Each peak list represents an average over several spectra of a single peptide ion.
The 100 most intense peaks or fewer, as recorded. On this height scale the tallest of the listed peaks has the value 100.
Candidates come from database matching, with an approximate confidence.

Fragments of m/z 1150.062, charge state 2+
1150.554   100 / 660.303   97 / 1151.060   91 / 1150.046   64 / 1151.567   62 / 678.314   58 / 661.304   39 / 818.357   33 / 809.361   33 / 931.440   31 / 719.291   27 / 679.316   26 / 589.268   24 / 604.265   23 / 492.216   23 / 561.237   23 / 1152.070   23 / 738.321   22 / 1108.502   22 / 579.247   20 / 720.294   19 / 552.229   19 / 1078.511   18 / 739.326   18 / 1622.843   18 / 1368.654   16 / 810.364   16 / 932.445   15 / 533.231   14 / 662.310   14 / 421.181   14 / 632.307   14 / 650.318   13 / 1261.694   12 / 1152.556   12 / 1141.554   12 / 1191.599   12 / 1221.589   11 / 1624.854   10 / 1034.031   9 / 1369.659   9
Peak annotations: 1150.554 [precursor²⁺ iso1] | 1151.060 [precursor²⁺ iso2] | 1150.046 [precursor²⁺] | 1151.567 [precursor²⁺ iso3] | 818.357 [b(9)] | 809.361 [y(7)] | 931.440 [b(10)] | 719.291 [b(8)] | 604.265 [b(7)] | 738.321 [y(6)] | 1108.502 [y(10)] | 720.294 [b(8) iso1] | 552.229 [y(4)] | 1078.511 [b(11)] | 739.326 [y(6) iso1] | 1368.654 [y(12)] | 810.364 [y(7) iso1] | 932.445 [b(10) iso1] | 533.231 [b(6)] | 1191.599 [b(12)] | 1221.589 [y(11)] | 1369.659 [y(12) iso1]
Proposed sequence: AFADAGADVLFIDALASVEEM[+15.9949]K
Certainty: fairly high
PTMs: oxidation on M21; Chemical formula: C102H159N23O35S; Calculated mass: 2298.1090 Da; Share of listed intensity explained: 59%; Backbone bonds with an ion: 10 of 21; Order not shown by the fragments: A1-G6, D13-L15, S17-V18, E19-K22

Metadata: The sample analysed here came from Zea mays. Fragment ions were generated by CID.